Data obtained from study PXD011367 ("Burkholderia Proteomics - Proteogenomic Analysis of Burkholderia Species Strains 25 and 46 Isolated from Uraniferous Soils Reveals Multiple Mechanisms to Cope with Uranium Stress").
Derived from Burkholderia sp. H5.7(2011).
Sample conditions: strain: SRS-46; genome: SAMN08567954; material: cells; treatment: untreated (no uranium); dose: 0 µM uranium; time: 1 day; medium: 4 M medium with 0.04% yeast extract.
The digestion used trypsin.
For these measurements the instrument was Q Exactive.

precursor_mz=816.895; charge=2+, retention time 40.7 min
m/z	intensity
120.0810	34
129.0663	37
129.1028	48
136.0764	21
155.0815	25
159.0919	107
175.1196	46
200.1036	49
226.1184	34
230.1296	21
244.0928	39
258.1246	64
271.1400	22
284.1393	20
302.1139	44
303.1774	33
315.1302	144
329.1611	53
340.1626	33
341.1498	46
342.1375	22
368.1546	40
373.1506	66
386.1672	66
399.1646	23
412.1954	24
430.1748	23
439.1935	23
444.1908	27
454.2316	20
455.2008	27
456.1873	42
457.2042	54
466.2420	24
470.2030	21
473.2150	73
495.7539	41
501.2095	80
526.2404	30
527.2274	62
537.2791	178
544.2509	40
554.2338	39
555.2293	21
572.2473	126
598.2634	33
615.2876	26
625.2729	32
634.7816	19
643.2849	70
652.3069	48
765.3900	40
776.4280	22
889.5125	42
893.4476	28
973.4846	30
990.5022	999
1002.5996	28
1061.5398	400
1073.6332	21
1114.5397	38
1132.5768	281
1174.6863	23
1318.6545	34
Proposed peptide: AGAGWEAPQLDAYGAR
Conf.: moderate
Peak identities: 175.12: y1, 303.18: y3, 466.24: y4, 537.28: y5, 652.31: y6, 765.39: y7, 893.45: y8, 990.50: y9, 495.75: y9 2+, 1061.54: y10, 129.07: b2, 200.10: b3, 572.25: b6, 643.28: b7, 973.48: y9-NH3, 554.23: b6-H2O, 625.27: b7-H2O, 544.25: a6, 615.29: a7, 226.12: int PQ, 373.15: int GWE, 444.19: int AGWE, 454.23: int PQLD, 136.08: Y immonium, 159.09: W immonium